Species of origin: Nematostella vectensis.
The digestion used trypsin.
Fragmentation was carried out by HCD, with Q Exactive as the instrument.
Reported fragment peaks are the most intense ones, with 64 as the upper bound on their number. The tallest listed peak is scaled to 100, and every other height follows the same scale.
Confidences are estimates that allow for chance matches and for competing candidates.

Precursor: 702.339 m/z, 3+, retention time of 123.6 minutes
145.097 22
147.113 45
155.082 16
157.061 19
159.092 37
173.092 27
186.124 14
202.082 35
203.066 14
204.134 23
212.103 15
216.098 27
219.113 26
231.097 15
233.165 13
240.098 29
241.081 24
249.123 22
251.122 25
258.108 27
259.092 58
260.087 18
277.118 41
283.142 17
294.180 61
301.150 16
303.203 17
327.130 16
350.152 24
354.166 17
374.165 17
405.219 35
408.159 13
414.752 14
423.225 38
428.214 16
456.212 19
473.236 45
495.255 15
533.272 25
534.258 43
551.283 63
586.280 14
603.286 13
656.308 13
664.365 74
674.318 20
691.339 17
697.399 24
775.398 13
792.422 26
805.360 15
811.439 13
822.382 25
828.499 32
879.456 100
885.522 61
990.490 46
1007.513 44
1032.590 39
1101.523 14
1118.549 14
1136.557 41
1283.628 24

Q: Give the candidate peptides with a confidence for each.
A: ATSNVFAMFDQTQIQEFK (99%)

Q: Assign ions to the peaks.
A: 147.113 -> y1; 294.180 -> y2; 423.225 -> y3; 551.283 -> y4; 664.365 -> y5; 792.422 -> y6; 1136.557 -> y9; 1283.628 -> y10; 173.092 -> b2; 374.165 -> b4; 473.236 -> b5; 691.339 -> b7; 822.382 -> b8; 405.219 -> y3-H2O; 533.272 -> y4-H2O; 534.258 -> y4-NH3; 775.398 -> y6-NH3; 1118.549 -> y9-H2O; 155.082 -> b2-H2O; 456.212 -> b5-NH3; 674.318 -> b7-NH3; 805.360 -> b8-NH3; 145.097 -> a2; 202.082 -> int SN; 219.113 -> int FA; 240.098 -> int QE-H2O; 249.123 -> int EF-CO; 258.108 -> int QE; 277.118 -> int EF; 283.142 -> int SNV-H2O; 301.150 -> int SNV; 350.152 -> int FAM

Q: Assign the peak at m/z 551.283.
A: m/z 551.283 corresponds to y4, i.e. the last 4 residues (QEFK), charge 1+.

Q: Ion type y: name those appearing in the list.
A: y1, y2, y3, y4, y5, y6, y9 and y10.

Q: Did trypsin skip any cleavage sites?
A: None were missed.

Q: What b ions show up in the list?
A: b2, b4, b5, b7 and b8.